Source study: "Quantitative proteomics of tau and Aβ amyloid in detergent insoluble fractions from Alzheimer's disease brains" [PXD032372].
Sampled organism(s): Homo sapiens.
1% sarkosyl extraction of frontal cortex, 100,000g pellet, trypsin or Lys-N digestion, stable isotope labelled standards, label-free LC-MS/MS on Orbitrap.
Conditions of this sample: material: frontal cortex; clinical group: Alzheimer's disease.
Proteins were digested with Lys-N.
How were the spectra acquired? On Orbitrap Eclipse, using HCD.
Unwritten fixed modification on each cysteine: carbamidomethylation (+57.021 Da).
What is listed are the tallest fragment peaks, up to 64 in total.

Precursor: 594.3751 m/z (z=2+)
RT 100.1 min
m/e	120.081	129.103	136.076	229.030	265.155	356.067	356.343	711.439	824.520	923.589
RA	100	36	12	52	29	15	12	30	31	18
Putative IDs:
#1 KTSLAPIIVFV [90%]
Modifications: none
Monoisotopic mass: 1186.7325 Da
Precursor error: +2.6 ppm
Intensity explained: 62%
Bonds covered: 3 of 10
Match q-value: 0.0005
Protein: Voltage-dependent L-type calcium channel subunit beta-3 (CACNB3, P54284)
Protein positions: 282-292
Order taken from the database: K1-I7, F10-V11
Marked peaks:
  265.155 y2
  711.439 b7
  824.520 b8
  923.589 b9
  120.081 Imm-F